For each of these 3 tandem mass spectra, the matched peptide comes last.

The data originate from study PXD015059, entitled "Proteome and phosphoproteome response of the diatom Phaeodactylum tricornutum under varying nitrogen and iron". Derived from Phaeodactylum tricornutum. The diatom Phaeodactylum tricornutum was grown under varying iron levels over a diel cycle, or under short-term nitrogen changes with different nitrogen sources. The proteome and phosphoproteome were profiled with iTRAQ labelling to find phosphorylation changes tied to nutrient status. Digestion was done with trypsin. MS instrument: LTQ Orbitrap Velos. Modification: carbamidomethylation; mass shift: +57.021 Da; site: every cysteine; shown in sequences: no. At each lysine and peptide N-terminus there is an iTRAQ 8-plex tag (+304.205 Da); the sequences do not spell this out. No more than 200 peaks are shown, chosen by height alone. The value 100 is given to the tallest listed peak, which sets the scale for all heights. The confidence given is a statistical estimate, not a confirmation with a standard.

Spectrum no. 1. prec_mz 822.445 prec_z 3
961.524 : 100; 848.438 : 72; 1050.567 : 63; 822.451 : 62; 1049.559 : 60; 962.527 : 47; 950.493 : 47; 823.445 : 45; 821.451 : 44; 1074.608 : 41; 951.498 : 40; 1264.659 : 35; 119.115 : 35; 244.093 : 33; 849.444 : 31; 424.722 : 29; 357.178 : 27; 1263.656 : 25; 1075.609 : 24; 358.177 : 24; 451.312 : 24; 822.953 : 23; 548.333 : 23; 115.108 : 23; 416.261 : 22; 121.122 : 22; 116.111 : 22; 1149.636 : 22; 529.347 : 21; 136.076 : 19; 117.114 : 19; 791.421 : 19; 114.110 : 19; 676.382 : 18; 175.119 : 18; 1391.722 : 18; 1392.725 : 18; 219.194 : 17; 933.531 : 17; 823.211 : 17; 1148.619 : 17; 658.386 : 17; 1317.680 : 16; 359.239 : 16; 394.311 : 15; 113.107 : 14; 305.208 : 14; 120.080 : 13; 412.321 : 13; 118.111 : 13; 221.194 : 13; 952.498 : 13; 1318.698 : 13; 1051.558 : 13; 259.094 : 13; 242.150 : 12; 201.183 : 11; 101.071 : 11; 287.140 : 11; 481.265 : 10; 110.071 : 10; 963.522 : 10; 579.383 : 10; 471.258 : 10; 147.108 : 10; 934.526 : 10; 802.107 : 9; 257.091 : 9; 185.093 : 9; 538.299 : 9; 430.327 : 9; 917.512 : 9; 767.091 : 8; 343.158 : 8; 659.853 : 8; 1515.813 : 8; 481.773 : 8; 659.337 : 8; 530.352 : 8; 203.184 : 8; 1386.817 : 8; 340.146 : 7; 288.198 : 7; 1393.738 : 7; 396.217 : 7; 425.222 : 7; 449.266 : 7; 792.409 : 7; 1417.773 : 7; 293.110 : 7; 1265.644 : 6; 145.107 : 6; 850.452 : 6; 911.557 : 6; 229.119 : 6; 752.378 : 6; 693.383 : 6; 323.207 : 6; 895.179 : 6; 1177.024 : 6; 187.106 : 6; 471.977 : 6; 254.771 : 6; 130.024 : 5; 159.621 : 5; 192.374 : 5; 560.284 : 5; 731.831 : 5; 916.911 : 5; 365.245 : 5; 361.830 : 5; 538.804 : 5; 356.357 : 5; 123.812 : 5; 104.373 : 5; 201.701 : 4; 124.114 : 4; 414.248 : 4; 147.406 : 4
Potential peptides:
* SGVQDGLLQDVVEYEIGAIR - very high, 99%
Formula: C101[13C]7H177N28[15N]O36; Calculated monoisotopic mass: 2464.3116 Da; Matched intensity: 60%; Cleavages seen: 16 of 19
Fragment assignments: 961.524 b7; 848.438 b6; 1050.567 y9 isotope; 1049.559 y9; 962.527 b7 isotope; 950.493 y8; 1074.608 b8; 951.498 y8 isotope; 1264.659 y11 isotope; 119.115 reporter ion; 244.093 int(QD); 849.444 b6 isotope; 357.178 int(LQD); 1263.656 y11; 1075.609 b8 isotope; 548.333 b3; 115.108 reporter ion; 416.261 y4; 121.122 reporter ion; 116.111 reporter ion; 529.347 y5; 136.076 imm. Y; 117.114 reporter ion; 791.421 b5; 114.110 reporter ion; 175.119 y1; 1391.722 y12; 1392.725 y12 isotope; 933.531 a7; 1148.619 y10; 658.386 y6; 1317.680 b10; 359.239 y3; 113.107 reporter ion; 118.111 reporter ion; 952.498 y8 2nd isotope; 242.150 int(LQ); 101.071 imm. Q; 963.522 b7 2nd isotope; 934.526 a7 isotope; 343.158 int(VQD); 1515.813 b12; 530.352 y5 isotope; 288.198 y2; 1393.738 y12 2nd isotope; 449.266 b2; 293.110 int(EY); 850.452 b6 2nd isotope; 229.119 int(VE)

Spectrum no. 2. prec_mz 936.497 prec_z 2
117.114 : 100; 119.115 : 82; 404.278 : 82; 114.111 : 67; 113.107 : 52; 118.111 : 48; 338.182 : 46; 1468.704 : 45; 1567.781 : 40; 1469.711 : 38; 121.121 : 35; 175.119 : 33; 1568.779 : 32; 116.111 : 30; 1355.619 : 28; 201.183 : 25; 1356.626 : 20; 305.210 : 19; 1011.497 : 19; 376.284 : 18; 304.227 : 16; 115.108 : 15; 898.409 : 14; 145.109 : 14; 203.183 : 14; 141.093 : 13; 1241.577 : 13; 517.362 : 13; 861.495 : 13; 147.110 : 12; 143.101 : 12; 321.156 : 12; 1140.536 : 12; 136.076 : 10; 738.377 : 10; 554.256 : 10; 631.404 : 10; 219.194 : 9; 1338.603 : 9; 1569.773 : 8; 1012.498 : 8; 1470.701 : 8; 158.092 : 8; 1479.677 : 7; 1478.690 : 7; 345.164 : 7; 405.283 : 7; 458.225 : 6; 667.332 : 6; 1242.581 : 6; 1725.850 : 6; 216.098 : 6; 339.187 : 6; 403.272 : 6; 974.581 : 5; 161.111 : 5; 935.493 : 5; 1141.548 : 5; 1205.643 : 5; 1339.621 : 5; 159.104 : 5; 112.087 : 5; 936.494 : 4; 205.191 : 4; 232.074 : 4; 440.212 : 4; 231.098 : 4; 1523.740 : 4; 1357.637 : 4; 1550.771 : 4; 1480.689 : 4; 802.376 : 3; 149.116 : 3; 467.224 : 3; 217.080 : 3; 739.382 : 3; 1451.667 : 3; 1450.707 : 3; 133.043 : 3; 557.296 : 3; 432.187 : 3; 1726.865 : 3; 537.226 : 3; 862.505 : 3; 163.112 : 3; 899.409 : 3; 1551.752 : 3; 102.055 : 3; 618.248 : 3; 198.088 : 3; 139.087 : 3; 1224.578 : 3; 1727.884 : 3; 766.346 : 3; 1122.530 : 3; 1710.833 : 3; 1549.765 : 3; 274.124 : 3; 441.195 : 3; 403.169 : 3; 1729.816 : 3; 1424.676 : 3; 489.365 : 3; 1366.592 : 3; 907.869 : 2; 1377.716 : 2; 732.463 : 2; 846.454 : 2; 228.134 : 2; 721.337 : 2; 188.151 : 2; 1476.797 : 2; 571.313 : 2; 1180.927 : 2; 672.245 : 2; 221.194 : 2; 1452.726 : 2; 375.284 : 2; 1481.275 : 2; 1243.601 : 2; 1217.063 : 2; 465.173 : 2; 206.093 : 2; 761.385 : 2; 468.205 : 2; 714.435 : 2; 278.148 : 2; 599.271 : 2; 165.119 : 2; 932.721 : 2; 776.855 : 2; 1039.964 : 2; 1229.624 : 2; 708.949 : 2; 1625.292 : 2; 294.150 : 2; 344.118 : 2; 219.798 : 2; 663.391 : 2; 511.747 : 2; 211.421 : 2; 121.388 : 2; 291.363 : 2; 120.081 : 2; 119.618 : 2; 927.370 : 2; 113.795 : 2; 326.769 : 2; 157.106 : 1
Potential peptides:
* VINTELCALSEYR - very high, 99%
Formula: C74[13C]7H134N21[15N]O26S; Calculated monoisotopic mass: 1870.9766 Da; Matched intensity: 72%; Cleavages seen: 12 of 12
Fragment assignments: 117.114 reporter ion; 119.115 reporter ion; 404.278 b1; 114.111 reporter ion; 113.107 reporter ion; 118.111 reporter ion; 338.182 y2; 1468.704 y12; 1469.711 y12 isotope; 121.121 reporter ion; 175.119 y1; 116.111 reporter ion; 1355.619 y11; 1356.626 y11 isotope; 305.210 whole tag; 1011.497 y8; 376.284 a1; 115.108 reporter ion; 898.409 y7; 1241.577 y10; 517.362 b2; 861.495 b5; 321.156 y2-NH3; 1140.536 y9; 136.076 imm. Y; 738.377 y6; 554.256 y4; 631.404 b3; 1338.603 y11-NH3; 1012.498 y8 isotope; 158.092 y1-NH3; 405.283 b1 isotope; 458.225 int(INTE); 667.332 y5; 1242.581 y10 isotope; 216.098 int(NT); 339.187 y2 isotope; 974.581 b6; 1141.548 y9 isotope; 1205.643 b8; 112.087 imm. R-NH3; 936.494 precursor++; 232.074 int(CA); 231.098 int(TE); 1357.637 y11 2nd isotope; 467.224 y3; 217.080 int(SE); 739.382 y6 isotope; 1451.667 y12-NH3; 1450.707 y12-H2O; 133.043 imm. C(cam); 432.187 int(CALS); 537.226 y4-NH3; 862.505 b5 isotope; 899.409 y7 isotope; 102.055 imm. E; 198.088 int(NT-H2O); 1122.530 y9-H2O; 274.124 int(LC); 441.195 y7-NH3++; 489.365 a2; 732.463 b4; 228.134 int(IN); 714.435 b4-H2O

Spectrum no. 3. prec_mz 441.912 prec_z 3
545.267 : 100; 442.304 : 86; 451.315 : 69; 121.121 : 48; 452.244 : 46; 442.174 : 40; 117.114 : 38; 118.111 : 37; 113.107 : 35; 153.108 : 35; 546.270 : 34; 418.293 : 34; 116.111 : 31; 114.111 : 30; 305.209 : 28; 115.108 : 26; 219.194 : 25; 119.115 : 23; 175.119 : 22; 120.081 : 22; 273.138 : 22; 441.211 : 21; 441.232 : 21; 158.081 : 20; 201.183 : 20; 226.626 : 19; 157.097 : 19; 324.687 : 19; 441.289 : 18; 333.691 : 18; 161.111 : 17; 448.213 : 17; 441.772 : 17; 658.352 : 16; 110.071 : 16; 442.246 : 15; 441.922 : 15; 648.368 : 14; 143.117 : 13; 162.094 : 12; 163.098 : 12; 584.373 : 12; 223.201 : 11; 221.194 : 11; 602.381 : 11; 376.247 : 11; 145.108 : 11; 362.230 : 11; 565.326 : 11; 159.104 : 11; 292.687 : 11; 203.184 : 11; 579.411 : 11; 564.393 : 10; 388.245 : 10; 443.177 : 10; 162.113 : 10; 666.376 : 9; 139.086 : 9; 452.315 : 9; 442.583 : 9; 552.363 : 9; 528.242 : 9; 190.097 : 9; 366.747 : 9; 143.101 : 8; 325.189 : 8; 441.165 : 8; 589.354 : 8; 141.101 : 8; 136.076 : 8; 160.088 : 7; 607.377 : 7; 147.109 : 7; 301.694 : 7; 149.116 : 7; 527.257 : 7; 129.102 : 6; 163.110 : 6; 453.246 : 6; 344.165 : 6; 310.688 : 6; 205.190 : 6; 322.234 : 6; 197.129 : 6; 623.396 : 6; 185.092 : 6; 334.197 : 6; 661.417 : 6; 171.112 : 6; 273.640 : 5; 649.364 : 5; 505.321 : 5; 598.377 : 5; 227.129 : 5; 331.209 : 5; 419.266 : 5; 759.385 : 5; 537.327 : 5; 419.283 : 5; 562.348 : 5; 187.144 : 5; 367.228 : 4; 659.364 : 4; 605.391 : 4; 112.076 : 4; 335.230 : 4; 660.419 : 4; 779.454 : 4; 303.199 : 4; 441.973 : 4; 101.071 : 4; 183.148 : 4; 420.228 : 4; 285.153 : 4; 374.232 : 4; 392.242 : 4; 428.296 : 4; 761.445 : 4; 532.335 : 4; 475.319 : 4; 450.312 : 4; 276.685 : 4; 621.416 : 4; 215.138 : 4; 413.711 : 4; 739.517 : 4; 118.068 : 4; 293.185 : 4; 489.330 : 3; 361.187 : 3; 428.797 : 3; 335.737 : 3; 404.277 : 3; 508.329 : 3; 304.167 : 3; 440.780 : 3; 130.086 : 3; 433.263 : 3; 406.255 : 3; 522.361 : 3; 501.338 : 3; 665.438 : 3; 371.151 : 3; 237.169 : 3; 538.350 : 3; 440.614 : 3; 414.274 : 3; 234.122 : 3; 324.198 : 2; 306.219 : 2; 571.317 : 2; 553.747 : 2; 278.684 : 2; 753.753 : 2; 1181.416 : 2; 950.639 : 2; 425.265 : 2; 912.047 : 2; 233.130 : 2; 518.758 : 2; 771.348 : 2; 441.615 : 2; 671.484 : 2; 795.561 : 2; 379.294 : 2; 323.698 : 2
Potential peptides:
* M(+15.99)LTLPSGER - very high, 99%
Formula: C49[13C]7H98N15[15N]O18S; Calculated monoisotopic mass: 1322.7171 Da; Matched intensity: 35%; Cleavages seen: 7 of 8
Fragment assignments: 545.267 y5; 121.121 reporter ion; 452.244 b1; 117.114 reporter ion; 118.111 reporter ion; 113.107 reporter ion; 546.270 y5 isotope; 116.111 reporter ion; 114.111 reporter ion; 305.209 whole tag; 115.108 reporter ion; 119.115 reporter ion; 175.119 y1; 273.138 y5++; 448.213 y4; 658.352 y6; 648.368 b3-H2O; 602.381 b3-CH4SO; 565.326 b2; 666.376 b3; 528.242 y5-NH3; 527.257 y5-H2O; 453.246 b1 isotope; 273.640 y5++ isotope; 759.385 y7; 537.327 a2; 779.454 b4; 761.445 b4-H2O; 361.187 y3